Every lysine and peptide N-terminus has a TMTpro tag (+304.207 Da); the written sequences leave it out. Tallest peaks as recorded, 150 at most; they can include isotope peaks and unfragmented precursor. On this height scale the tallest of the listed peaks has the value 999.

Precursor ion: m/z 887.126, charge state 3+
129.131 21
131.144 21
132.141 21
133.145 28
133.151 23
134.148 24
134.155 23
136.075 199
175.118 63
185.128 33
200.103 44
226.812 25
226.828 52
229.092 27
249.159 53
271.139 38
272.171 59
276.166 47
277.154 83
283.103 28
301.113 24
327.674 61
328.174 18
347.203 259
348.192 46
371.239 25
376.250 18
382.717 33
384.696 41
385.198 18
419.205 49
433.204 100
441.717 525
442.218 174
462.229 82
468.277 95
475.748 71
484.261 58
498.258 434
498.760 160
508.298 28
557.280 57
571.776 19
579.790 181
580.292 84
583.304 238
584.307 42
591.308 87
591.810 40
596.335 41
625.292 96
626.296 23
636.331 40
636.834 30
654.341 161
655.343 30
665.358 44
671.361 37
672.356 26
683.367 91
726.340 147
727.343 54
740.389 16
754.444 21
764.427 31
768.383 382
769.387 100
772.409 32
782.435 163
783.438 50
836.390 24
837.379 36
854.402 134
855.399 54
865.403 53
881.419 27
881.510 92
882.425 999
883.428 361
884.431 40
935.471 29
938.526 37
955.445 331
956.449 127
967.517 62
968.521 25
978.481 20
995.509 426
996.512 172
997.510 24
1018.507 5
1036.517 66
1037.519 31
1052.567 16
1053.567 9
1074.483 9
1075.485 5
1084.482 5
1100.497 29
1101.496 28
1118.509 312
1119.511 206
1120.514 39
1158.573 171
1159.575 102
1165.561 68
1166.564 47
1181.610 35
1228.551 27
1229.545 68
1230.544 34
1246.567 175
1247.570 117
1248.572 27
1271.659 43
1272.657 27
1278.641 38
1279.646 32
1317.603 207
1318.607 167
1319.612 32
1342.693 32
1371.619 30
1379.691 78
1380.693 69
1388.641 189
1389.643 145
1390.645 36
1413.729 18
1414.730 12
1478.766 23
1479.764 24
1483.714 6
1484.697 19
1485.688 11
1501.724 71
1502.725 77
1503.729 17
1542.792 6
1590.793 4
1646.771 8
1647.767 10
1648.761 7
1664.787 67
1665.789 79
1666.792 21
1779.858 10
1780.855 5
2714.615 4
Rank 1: AGYSVVGNEVTLETYTYHVPR (99%)
PTMs: only the fixed ones
Molecular formula: C114[13C]7H184N28[15N]2O37
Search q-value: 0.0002
Species: Bdellovibrio bacteriovorus
Annotation: 129.131 -> tag reporter, 131.144 -> tag reporter, 132.141 -> tag reporter, 133.145 -> tag reporter, 133.151 -> tag reporter, 134.148 -> tag reporter, 134.155 -> tag reporter, 136.075 -> immonium Y, 175.118 -> y1, 272.171 -> y2, 327.674 -> y5-NH3++, 328.174 -> y5-NH3++ isotope, 371.239 -> y3, 376.250 -> b1, 508.298 -> y4, 596.335 -> b3, 654.341 -> y5-NH3, 655.343 -> y5-NH3 isotope, 665.358 -> b4-H2O, 671.361 -> y5, 683.367 -> b4, 754.444 -> a5, 764.427 -> b5-H2O, 772.409 -> y6, 782.435 -> b5, 783.438 -> b5 isotope, 881.419 -> y15-NH3++, 881.510 -> b6, 935.471 -> y7, 938.526 -> b7, 1018.507 -> y8-H2O, 1036.517 -> y8, 1037.519 -> y8 isotope, 1052.567 -> b8, 1053.567 -> b8 isotope, 1165.561 -> y9, 1166.564 -> y9 isotope, 1181.610 -> b9, 1278.641 -> y10, 1279.646 -> y10 isotope, 1379.691 -> y11, 1380.693 -> y11 isotope, 1478.766 -> y12, 1479.764 -> y12 isotope

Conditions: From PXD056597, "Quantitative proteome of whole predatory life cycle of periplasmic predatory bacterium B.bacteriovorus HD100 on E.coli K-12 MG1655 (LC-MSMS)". The sample was obtained from Bdellovibrio bacteriovorus HD100. The sample: strain: HD100 and K-12 MG1655; material: cell pellet; genotype: wild type; medium: Ca/HEPES buffer. Digestion of the proteins employed trypsin. Instrument: Orbitrap Fusion Lumos.